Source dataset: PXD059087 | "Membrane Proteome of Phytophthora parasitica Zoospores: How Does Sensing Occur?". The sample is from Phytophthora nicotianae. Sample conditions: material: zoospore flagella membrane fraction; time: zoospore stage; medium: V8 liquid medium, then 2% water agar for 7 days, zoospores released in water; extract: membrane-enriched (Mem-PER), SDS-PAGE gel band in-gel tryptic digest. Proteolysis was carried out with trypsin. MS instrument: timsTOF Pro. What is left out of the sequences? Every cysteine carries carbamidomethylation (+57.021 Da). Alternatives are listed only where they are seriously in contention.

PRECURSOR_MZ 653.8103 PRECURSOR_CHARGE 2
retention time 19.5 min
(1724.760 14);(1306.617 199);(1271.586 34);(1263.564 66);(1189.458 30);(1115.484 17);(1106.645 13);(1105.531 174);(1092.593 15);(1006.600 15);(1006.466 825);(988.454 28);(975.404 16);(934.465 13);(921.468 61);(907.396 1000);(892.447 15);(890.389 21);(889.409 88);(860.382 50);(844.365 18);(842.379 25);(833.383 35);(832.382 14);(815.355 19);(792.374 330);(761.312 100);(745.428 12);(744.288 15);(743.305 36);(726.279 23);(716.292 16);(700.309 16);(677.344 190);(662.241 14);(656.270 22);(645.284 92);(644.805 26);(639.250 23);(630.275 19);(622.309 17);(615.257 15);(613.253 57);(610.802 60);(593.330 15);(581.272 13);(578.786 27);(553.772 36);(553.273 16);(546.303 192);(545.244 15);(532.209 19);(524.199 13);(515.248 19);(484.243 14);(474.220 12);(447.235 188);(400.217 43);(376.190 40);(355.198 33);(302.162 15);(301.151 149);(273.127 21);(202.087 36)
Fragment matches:
ion	m/z
y(3)	376.190
y(4)	447.235
y(5)	546.303
y(6)	677.344
y(7)	792.374
y(8)	907.396
y(9)	1006.466
y(10)	1105.531
y(10)++	553.273
b(3)	301.151
b(4)	400.217
b(5)	515.248
b(6)	630.275
b(7)	761.312
b(8)	860.382
y(9)-H2O	988.454
b(6)-NH3	613.253
b(7)-H2O	743.305
b(7)-NH3	744.288
b(8)-H2O	842.379
b(11)-NH3	1115.484
precursor-H2O++	644.805
precursor-NH3++	645.284
precursor	1306.617
Potential peptides:
1) SNVVDDMVASNR - very high
PTMs: none | Calculated monoisotopic mass: 1305.5983 Da | Intensity explained: 80% | Cleavages seen: 8 of 11 | Observed mass: 1305.606 Da